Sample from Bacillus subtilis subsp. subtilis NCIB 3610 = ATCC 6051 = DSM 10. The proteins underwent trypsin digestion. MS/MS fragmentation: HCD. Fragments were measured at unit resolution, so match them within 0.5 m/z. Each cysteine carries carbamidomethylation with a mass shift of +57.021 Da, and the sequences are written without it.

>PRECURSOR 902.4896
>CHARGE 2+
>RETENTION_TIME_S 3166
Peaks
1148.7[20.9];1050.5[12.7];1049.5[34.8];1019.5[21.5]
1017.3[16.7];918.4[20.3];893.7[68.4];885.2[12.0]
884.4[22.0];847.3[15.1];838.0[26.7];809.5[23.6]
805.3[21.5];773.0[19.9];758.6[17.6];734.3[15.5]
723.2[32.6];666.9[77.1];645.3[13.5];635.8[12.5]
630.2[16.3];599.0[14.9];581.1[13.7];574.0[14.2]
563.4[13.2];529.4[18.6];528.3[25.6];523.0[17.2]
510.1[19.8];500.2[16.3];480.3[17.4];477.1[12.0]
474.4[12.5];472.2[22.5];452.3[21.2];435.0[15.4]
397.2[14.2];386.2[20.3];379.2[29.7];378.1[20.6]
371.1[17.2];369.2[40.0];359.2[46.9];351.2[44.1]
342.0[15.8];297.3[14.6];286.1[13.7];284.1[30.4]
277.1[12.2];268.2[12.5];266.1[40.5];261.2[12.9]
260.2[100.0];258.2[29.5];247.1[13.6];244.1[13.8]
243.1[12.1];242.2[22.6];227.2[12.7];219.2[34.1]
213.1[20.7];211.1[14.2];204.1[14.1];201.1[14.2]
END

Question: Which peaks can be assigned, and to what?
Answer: y2 260.2 | y3 359.2 | y8 1019.5 | y14^2+ 809.5 | y15^2+ 838.0 | b3 284.1 | b4 397.2 | b5 528.3 | b12^2+ 666.9 | y2-18 242.2 | b3-18 266.1 | b4-18 379.2 | b5-18 510.1 | a4 369.2 | a5 500.2 | p-18^2+ 893.7

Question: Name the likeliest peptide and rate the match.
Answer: EGPLMASVDRFEIVIK [high]

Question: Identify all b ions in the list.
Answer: b3, b4, b5 and b12.

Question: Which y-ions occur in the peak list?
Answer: y2, y3, y8, y14 and y15.

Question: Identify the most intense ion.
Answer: Peak m/z 260.2 -> y2: the last 2 residues (IK), charge 1+.

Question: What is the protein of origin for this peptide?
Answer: N-acetylcysteine deacetylase (scmP, P54955), residues 172 to 187.